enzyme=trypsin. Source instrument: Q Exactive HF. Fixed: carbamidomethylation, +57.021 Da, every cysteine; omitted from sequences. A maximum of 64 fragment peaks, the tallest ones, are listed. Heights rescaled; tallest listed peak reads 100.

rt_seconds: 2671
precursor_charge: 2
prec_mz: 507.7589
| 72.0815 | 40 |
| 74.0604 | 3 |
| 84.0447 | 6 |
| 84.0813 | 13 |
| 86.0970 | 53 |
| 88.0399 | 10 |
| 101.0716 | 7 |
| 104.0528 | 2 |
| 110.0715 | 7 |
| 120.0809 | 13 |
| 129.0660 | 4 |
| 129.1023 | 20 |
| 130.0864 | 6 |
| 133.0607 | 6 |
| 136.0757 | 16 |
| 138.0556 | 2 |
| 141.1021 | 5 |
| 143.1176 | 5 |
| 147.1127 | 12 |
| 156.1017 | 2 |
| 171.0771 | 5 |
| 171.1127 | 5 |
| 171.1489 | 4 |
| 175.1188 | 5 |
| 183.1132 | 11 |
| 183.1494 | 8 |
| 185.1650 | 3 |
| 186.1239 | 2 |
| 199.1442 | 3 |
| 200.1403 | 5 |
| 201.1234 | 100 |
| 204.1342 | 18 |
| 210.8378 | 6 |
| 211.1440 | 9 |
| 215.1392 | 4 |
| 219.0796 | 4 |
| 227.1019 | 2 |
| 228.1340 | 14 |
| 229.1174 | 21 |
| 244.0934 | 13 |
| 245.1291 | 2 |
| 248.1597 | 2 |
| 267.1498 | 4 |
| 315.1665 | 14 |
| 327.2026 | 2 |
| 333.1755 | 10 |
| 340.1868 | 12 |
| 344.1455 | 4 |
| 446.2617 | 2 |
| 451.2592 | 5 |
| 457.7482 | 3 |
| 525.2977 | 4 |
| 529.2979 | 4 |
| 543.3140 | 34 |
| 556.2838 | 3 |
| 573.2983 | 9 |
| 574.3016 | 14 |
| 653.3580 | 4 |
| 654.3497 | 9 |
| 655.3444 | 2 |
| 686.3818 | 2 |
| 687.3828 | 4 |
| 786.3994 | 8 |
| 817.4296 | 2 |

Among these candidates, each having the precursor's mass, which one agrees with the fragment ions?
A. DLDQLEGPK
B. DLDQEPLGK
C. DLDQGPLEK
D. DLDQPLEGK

Final answer: D, DLDQPLEGK. Number of matched b and y ions: 5 for A, 6 for B, 5 for C and 8 for D.

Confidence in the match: 99%
Interpreted peaks: 84.04 is imm E-H2O, 84.08 is imm K-NH3, 86.10 is imm L/I, 88.04 is a1, 101.07 is imm Q, 129.10 is y1-H2O, 130.09 is y1-NH3, 147.11 is y1, 183.15 is internal PL-CO, 186.12 is y2-H2O, 201.12 is a2, 204.13 is y2, 211.14 is internal PL, 229.12 is b2, 244.09 is internal DQ, 315.17 is y3-H2O, 333.18 is y3, 340.19 is internal PLE, 344.15 is b3, 446.26 is y4, 525.30 is y5-H2O, 543.31 is y5, 653.36 is y6-H2O, 654.35 is y6-NH3, 655.34 is y6-NH3 13C, 786.40 is y7